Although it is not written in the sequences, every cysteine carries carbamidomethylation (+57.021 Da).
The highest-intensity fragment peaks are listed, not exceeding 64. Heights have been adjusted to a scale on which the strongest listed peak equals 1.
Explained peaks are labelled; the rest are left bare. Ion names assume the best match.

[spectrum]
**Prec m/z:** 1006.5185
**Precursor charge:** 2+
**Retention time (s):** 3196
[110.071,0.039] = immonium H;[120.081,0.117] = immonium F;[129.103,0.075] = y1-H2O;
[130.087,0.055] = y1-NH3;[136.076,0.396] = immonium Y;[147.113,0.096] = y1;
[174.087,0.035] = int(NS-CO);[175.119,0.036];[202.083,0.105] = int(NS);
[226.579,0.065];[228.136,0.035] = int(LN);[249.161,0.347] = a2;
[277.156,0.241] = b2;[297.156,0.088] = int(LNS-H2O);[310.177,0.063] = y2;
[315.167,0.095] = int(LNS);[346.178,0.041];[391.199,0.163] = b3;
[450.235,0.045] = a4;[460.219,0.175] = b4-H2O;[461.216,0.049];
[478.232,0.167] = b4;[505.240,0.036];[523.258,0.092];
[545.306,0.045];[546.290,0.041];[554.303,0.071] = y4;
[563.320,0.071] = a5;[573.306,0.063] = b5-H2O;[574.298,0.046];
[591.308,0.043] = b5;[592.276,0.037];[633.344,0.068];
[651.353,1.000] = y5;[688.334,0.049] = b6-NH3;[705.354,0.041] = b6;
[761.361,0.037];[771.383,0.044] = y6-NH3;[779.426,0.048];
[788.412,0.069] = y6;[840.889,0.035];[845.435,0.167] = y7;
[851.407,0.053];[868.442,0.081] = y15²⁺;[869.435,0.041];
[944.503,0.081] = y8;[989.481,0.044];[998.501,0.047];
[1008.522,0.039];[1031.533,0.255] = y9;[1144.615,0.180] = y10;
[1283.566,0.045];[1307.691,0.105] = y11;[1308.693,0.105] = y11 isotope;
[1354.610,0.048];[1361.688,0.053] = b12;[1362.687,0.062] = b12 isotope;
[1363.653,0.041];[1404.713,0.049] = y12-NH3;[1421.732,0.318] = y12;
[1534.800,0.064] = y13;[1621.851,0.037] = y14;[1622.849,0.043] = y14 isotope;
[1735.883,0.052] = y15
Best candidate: YLNSINYLSVGHPPFYK, 99%
PTMs: none | Theoretical neutral mass: 2011.0203 Da | Precursor error: +1.0 ppm | Explained intensity: 84% | Cleavages seen: 14 of 16 | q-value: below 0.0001 | Stretches of unproven order: Y1-L2, P14-F15

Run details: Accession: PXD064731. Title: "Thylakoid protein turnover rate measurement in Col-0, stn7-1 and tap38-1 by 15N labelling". The sample comes from Arabidopsis thaliana. Recorded for this sample: strain: Col-0; genotype: wild type; treatment: 15N metabolic labelling. Peptides were produced with trypsin as the protease. Instrument: Orbitrap Exploris 240 (fragmentation by HCD).